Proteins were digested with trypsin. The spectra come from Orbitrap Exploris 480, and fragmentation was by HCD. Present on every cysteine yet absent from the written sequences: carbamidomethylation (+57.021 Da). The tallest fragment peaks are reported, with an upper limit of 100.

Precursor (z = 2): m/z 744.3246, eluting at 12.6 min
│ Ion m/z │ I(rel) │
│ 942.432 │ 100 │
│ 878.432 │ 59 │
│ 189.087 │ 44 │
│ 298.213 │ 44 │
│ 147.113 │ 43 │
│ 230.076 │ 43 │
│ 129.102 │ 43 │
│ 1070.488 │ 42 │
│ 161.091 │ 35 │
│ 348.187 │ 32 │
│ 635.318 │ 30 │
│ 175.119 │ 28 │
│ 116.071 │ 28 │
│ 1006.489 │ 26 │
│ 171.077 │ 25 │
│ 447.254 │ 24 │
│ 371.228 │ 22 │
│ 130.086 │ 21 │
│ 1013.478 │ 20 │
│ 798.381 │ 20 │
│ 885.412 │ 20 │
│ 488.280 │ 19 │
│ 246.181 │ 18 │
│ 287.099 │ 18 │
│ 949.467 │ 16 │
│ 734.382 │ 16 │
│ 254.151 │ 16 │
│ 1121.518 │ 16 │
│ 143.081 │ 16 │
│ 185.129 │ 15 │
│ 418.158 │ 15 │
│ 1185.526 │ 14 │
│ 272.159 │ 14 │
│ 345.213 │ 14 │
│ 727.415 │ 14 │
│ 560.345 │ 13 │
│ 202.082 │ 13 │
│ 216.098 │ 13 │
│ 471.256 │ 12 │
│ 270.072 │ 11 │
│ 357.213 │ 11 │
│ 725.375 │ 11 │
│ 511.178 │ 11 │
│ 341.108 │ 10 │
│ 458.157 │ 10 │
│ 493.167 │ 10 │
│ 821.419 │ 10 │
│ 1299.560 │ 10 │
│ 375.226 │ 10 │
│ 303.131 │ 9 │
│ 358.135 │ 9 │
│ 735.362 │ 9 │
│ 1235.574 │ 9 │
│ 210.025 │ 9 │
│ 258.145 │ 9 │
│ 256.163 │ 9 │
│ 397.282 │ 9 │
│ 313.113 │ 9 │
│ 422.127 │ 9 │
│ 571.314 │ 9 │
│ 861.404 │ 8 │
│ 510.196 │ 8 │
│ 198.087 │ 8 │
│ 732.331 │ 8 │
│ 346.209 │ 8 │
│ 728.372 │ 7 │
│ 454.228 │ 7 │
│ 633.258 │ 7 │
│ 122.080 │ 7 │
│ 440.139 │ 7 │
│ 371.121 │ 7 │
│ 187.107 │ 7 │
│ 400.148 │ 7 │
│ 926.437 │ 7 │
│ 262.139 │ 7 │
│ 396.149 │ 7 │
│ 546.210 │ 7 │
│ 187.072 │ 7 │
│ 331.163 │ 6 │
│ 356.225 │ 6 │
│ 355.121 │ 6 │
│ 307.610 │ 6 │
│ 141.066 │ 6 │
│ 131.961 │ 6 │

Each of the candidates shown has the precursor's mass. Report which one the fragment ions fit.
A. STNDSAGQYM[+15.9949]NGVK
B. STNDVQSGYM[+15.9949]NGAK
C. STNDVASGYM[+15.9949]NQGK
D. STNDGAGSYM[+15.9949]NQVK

D, which is STNDGAGSYM[+15.9949]NQVK. b and y ions matched to peaks: 9 for A, 7 for B, 7 for C and 15 for D.

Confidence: confident, 99%
Matched peaks: y1-H2O 129.10, y1-NH3 130.09, y1 147.11, a2 161.09, b2-H2O 171.08, b2 189.09, int(AGS-H2O) 198.09, int(AGS) 216.10, y2 246.18, int(NDG) 287.10, b3 303.13, y3-NH3 357.21, int(NDGA) 358.14, b4-H2O 400.15, b4 418.16, y4-NH3 471.26, y4 488.28, b6 546.21, y5 635.32, y6-CH4SO 734.38, y6 798.38, y7-CH4SO 821.42, y8-CH4SO 878.43, y7 885.41, y8 942.43, y9-CH4SO 949.47, y10-CH4SO 1006.49, y9 1013.48, y10 1070.49, y11-CH4SO 1121.52, y11 1185.53, y12 1299.56